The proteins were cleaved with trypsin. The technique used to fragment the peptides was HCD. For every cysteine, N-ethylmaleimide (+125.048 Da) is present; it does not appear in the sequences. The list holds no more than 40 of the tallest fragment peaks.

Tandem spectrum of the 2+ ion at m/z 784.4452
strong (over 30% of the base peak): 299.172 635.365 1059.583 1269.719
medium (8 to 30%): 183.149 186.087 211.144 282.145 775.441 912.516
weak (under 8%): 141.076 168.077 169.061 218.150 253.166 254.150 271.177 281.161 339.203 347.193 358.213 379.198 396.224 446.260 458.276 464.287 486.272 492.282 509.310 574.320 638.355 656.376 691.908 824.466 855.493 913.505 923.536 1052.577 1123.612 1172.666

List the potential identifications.
- QGIPIFGAPLQVEAK: 0.99

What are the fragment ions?
218.150 -> y2, 347.193 -> y3, 446.260 -> y4, 574.320 -> y5, 855.493 -> y8, 912.516 -> y9, 1059.583 -> y10, 1172.666 -> y11, 1269.719 -> y12, 635.365 -> y12(2+), 691.908 -> y13(2+), 186.087 -> b2, 299.172 -> b3, 396.224 -> b4, 509.310 -> b5, 656.376 -> b6, 168.077 -> b2-H2O, 169.061 -> b2-NH3, 281.161 -> b3-H2O, 282.145 -> b3-NH3, 379.198 -> b4-NH3, 492.282 -> b5-NH3, 271.177 -> a3, 775.441 -> prec-H2O(2+), 183.149 -> internal-IP-CO, 211.144 -> internal-IP, 339.203 -> internal-PLQ, 358.213 -> internal-PIF, 486.272 -> internal-PIFGA, 638.355 -> internal-PLQVEA